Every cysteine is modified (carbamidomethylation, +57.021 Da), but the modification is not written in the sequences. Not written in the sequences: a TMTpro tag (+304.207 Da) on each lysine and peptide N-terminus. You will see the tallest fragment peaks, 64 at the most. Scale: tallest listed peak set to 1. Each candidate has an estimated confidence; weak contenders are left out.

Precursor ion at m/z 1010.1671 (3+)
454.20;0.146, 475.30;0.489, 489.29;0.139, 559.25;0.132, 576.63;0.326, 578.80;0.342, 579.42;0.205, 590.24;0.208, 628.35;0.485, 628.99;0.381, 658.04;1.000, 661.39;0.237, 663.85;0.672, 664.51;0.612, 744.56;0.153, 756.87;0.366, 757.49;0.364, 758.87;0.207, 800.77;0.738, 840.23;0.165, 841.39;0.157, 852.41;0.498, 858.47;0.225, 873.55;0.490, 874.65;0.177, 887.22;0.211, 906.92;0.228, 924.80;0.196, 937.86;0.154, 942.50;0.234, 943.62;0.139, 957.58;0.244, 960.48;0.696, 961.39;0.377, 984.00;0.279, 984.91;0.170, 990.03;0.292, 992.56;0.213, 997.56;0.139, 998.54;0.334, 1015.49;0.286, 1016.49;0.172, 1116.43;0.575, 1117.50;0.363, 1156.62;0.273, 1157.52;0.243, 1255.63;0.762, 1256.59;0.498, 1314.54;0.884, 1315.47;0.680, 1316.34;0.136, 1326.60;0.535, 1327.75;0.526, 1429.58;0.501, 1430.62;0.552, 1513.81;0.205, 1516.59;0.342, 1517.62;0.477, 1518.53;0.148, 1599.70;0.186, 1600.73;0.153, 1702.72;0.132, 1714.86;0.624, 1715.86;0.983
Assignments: {"y4+": 475.30, "y5+": 590.24, "y6+": 661.39, "y9+": 1015.49, "y10+": 1116.43, "y12+": 1314.54, "y13+": 1429.58, "y14+": 1516.59, "y14++": 758.87, "y15+": 1702.72, "y16++": 887.22, "b2+": 489.29, "b6+": 873.55, "b7+": 960.48, "b9+": 1156.62, "b10+": 1255.63, "b13+": 1599.70, "b13++": 800.77, "b14+": 1714.86, "b15++": 906.92, "b7-H2O+": 942.50, "b17-H2O++": 998.54, "b6+ iso1": 874.65, "b7-H2O+ iso1": 943.62, "b7+ iso1": 961.39, "y9+ iso1": 1016.49, "y10+ iso1": 1117.50, "b9+ iso1": 1157.52, "b10+ iso1": 1256.59, "y12+ iso1": 1315.47, "y13+ iso1": 1430.62, "b13+ iso1": 1600.73}
Candidate: ALSPAESPVVAWSDPTTPQEADGQDR
Probability: 99%
PTMs: only the fixed ones | Precursor mass error: +1.6 ppm | Explained intensity: 53% | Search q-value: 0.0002 | Source protein: Cyclic nucleotide-gated channel beta-1 (Cngb1, E1AZ71) | Position in protein: 603-628 | Species: Mus musculus | Precursor neutral mass: 3027.479 Da

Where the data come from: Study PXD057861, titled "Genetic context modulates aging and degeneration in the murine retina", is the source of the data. Sample: Mus musculus. Sample details: material: retina; mixed conditions: nine mouse strains at 4, 12 and 18 months, both sexes, plus pooled carrier channel. Digestion enzyme: trypsin. Recorded with CID fragmentation (instrument: Orbitrap Eclipse). The fragment scans are low resolution (about ±0.5 m/z).